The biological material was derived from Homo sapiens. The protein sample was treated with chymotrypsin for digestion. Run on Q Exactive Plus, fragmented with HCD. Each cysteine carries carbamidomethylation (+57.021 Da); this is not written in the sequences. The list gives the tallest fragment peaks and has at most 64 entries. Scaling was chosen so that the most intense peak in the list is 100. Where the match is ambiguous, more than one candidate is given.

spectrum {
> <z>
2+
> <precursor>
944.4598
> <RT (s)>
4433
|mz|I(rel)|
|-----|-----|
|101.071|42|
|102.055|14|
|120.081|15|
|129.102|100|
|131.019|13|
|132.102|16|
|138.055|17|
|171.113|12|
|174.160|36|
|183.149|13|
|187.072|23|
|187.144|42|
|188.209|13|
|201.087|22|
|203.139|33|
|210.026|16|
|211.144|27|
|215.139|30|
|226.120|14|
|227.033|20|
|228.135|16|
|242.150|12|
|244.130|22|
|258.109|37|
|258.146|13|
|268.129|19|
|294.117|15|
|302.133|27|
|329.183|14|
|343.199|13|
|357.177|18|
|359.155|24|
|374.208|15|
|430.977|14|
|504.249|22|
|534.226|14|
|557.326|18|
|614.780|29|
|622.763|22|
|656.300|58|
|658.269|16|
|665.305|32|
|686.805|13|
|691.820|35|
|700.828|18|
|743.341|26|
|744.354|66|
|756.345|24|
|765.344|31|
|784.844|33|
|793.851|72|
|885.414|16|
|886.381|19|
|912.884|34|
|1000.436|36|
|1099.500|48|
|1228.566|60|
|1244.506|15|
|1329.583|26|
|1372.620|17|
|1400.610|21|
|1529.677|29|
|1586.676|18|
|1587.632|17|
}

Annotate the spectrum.
101.071 is imm. Q | 102.055 is imm. E | 132.102 is y1 | 187.144 is a2 | 203.139 is y2 | 215.139 is b2 | 228.135 is int. GVA | 258.109 is int. AEG | 302.133 is int. ETA | 343.199 is b3 | 357.177 is int. AEGV | 359.155 is int. TAEG | 614.780 is b10 2+ | 656.300 is b11-H2O 2+ | 665.305 is b11 2+ | 691.820 is b12-H2O 2+ | 700.828 is b12 2+ | 756.345 is b13-H2O 2+ | 765.344 is b13 2+ | 784.844 is b14-H2O 2+ | 793.851 is b14 2+ | 885.414 is b7 | 1000.436 is b8 | 1099.500 is b9 | 1228.566 is b10 | 1329.583 is b11 | 1529.677 is b13 | 1586.676 is b14

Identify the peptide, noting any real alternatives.
TLQPRCEDVETAEGVAL, 0.99

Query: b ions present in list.
b2, b3, b7, b8, b9, b10, b11, b12, b13 and b14.

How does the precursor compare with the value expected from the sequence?
The mass error is +0.3 ppm, as the calculated m/z is 944.4595.